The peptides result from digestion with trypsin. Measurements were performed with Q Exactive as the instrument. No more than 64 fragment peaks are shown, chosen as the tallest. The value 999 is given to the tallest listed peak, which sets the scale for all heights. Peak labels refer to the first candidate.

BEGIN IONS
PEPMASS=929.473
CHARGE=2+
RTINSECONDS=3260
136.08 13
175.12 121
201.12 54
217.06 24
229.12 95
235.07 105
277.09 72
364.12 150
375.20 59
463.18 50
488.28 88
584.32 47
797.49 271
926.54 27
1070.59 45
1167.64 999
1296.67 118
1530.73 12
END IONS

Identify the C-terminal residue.
R, that is, arginine.

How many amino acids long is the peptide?
17 residues in total.

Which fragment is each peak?
y1 (175.12) | y3 (375.20) | y4 (488.28) | y7 (797.49) | y8 (926.54) | y10 (1070.59) | y11 (1167.64) | y11 2+ (584.32) | y12 (1296.67) | y14 (1530.73) | b2 (229.12) | a2 (201.12) | int. SM(ox)-H2O (217.06) | int. SM(ox) (235.07) | int. M(ox)E (277.09) | int. SM(ox)E (364.12) | int. VSM(ox)E (463.18)

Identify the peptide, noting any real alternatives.
1. EVVSM(ox)EPGSEPVIIAER (almost certain)

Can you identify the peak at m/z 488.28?
The ion at m/z 488.28 is y4, corresponding to the last 4 residues (IAER), charge 1+.

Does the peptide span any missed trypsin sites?
It has none.